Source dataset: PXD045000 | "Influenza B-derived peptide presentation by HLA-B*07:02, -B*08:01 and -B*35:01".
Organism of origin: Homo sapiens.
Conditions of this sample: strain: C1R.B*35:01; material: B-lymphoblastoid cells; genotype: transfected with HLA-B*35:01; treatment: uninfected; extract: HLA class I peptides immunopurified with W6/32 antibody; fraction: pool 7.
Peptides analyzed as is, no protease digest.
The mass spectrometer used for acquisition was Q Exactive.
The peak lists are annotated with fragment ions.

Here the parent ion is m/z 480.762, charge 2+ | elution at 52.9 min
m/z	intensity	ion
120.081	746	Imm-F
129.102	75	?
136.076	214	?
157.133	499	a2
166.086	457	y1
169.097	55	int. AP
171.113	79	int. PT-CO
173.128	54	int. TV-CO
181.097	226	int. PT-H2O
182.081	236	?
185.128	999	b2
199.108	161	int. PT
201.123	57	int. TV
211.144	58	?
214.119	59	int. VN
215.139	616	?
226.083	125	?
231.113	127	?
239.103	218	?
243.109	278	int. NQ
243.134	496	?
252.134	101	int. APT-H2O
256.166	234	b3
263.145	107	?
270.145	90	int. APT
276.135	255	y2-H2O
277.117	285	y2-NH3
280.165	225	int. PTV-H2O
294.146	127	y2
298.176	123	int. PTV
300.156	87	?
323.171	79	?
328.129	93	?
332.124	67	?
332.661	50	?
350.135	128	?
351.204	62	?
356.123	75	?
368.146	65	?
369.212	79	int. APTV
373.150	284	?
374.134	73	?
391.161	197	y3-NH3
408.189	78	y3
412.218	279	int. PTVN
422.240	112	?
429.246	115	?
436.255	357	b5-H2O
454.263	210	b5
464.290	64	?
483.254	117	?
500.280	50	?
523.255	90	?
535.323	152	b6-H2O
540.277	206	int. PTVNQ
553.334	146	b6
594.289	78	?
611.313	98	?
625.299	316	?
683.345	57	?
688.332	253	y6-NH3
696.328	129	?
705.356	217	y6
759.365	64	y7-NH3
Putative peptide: LAAPTVNQF (confidence 99%)
Calculated monoisotopic mass: 959.5076 Da
Bonds covered: 6 of 8
Protein match: Cyclin-A2 (CCNA2, P20248)
Position in protein: 306-314
Species: Homo sapiens
Measured neutral mass: 959.509 Da
Residues the ladder does not order: L1-A2, P4-T5